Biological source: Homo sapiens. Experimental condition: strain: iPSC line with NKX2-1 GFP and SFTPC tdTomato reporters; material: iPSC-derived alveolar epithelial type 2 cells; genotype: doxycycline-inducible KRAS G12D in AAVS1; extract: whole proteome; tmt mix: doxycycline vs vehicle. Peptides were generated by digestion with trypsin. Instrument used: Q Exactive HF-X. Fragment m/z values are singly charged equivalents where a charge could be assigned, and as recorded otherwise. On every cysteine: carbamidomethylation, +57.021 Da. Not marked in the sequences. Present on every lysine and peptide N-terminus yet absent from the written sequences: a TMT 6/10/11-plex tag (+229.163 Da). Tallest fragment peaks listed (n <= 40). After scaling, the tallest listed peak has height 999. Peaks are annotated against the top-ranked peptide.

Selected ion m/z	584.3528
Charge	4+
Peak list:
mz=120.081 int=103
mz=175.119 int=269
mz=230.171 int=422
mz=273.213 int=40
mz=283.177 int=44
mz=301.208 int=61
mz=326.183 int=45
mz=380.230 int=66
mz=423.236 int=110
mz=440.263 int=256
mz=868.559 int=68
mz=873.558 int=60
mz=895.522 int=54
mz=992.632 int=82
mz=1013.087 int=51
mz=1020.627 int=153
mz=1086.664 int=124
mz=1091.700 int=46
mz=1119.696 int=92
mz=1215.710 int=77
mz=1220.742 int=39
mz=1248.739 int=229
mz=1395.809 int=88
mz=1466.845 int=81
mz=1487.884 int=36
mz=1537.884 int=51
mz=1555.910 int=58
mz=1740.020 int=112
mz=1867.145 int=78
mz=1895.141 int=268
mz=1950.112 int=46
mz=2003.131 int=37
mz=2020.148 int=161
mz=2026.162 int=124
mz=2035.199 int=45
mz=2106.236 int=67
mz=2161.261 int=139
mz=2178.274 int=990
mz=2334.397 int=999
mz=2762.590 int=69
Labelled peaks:
| m/z | ion |
|---|---|
| 120.081 | imm. F |
| 175.119 | y1 |
| 230.171 | cleaved tag |
| 273.213 | a1 |
| 301.208 | b1 |
| 326.183 | y3-NH3 |
| 423.236 | y4-NH3 |
| 440.263 | y4 |
| 868.559 | y6 |
| 873.558 | b5 |
| 992.632 | a6 |
| 1020.627 | b6 |
| 1086.664 | y8 |
| 1091.700 | a7 |
| 1119.696 | b7 |
| 1215.710 | y9 |
| 1220.742 | a8 |
| 1248.739 | b8 |
| 1395.809 | b9 |
| 1466.845 | b10 |
| 1537.884 | b11 |
| 1867.145 | a12 |
| 1895.141 | b12 |
| 2334.397 | precursor |
Possible sequences:
* ATGKGFVEFAAKPPAR (0.99)
Elemental formula: C100[13C]12H179N24[15N]3O26 | Theoretical neutral mass: 2333.3828 Da | Explained intensity: 65% | Cleavages seen: 10 of 15 | From protein: Paraspeckle component 1 (PSPC1, Q8WXF1) | Location: 195-210 | Taxon: Homo sapiens | Neutral mass: 2333.382 Da